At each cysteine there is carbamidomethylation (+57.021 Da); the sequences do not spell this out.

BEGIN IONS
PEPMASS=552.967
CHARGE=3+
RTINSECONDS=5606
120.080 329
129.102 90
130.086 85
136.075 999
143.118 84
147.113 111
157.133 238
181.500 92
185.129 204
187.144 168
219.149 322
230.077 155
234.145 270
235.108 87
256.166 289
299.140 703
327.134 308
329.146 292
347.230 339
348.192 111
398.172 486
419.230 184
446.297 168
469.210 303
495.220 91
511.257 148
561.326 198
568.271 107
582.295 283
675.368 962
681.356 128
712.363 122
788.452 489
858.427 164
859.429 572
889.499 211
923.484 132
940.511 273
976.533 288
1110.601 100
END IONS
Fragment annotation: 129.10 (y1-H2O) | 130.09 (y1-NH3) | 136.08 (Y immonium) | 147.11 (y1) | 157.13 (internal-AI-CO) | 185.13 (internal-AI) | 230.08 (internal-ND) | 234.15 (y2) | 235.11 (internal-YA) | 256.17 (internal-AIA) | 299.14 (a2) | 327.13 (b2) | 329.15 (internal-NDV) | 347.23 (y3) | 348.19 (internal-YAI) | 398.17 (b3) | 419.23 (internal-YAIA) | 446.30 (y4) | 511.26 (b4) | 561.33 (y5) | 582.30 (b5) | 675.37 (y6) | 681.36 (b6) | 788.45 (y7) | 889.50 (y8) | 976.53 (y9)
Shortlist:
  YYAIAVSTLNDVLSK | confident, 99%
Matched intensity: 73% | Cleavages seen: 13 of 14 | Taxon: Pisum sativum | Order not fixed by the main ion series: none

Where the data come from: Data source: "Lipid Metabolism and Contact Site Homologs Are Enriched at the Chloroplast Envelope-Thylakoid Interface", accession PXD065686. The specimen is from Lathyrus oleraceus. Sample conditions: material: chloroplast membrane fraction; extract: sucrose gradient membrane fraction, in-gel tryptic digest. Enzymatic digestion was performed using trypsin. Which instrument? Orbitrap Eclipse.